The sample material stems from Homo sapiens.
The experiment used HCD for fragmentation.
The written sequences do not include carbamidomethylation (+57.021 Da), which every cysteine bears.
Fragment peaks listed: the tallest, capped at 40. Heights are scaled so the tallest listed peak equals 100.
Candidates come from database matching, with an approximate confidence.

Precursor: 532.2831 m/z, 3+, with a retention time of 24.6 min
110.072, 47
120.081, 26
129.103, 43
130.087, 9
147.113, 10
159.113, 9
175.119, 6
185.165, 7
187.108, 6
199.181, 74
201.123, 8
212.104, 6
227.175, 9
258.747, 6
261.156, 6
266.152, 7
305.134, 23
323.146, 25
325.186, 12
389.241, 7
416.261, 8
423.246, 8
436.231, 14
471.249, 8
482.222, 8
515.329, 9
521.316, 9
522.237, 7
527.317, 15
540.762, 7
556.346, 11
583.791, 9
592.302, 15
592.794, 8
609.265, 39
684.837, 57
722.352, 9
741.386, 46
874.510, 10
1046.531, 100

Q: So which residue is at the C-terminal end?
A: Lysine (K).

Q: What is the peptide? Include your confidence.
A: LLNAHPNLLSCNTK
Estimated probability: 99%
Close rivals: n/a

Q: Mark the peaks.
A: immonium H = 110.072; y1-H2O = 129.103; y1-NH3 = 130.087; y1 = 147.113; a2 = 199.181; internal LS = 201.123; internal PN = 212.104; b2 = 227.175; b5-H2O^2+ = 266.152; y5^2+ = 305.134; internal NAH = 323.146; internal PNL = 325.186; internal LNAH = 436.231; y4 = 522.237; y10-NH3^2+ = 583.791; y10^2+ = 592.302; y5 = 609.265; y12^2+ = 684.837; y6 = 722.352; y13^2+ = 741.386; y9 = 1046.531

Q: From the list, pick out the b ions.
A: b2.

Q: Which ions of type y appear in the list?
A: y1, y4, y5, y6, y9, y10, y12 and y13.